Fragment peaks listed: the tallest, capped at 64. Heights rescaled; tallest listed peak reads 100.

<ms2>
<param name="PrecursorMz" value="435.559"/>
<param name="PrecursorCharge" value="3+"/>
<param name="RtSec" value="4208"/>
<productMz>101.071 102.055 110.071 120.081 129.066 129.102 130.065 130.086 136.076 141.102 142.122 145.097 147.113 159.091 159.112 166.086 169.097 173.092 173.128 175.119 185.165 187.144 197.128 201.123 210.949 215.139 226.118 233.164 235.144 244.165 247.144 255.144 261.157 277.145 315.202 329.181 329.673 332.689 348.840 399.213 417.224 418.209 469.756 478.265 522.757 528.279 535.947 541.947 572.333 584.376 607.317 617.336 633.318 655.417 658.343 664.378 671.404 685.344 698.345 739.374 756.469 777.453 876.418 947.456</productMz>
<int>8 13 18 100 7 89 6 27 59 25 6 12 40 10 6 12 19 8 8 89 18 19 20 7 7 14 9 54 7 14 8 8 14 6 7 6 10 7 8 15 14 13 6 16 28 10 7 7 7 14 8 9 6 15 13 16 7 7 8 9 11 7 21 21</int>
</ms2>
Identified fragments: 147.113 = y1 +K, 633.318 = y5, 876.418 = y7 +GW, 947.456 = y8 +A, 522.757 = y9++ +P, 348.840 = y9+++, 261.157 = b2 +FI, 129.102 = y1-H2O, 130.086 = y1-NH3, 233.164 = a2, 226.118 = int. PAG, 102.055 = imm E, 120.081 = imm F, 159.091 = imm W
Best match: FIPAGWDNEKK [99%]
Mods: none
Molecular formula: C61H89N15O17
Calculated monoisotopic mass: 1303.6561 Da
Backbone bonds with an ion: 5 of 10
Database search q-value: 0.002
Residues whose order the peaks leave open: F1-I2, G5-W6, D7-K10

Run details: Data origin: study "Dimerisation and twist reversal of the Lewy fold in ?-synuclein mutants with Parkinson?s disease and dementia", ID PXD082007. organism=Homo sapiens. The protease used was trypsin. The technique used to fragment the peptides was HCD.